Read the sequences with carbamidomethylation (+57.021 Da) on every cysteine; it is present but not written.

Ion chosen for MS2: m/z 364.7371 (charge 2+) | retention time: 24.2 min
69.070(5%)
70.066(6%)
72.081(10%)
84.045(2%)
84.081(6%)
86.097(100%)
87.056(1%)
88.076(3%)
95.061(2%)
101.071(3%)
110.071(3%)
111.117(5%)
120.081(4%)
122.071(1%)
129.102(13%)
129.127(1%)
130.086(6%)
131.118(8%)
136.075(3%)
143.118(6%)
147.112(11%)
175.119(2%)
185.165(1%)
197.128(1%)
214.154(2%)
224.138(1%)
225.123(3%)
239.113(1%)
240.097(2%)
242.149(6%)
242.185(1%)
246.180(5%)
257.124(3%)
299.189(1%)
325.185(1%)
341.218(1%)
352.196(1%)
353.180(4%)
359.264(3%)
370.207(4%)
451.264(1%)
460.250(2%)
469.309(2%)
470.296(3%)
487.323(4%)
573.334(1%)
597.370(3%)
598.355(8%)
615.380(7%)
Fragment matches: no assignments
Peptide matches: no confident match

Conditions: Conditions of this sample: material: liver. Digested with trypsin. For these spectra the fragmentation method was HCD.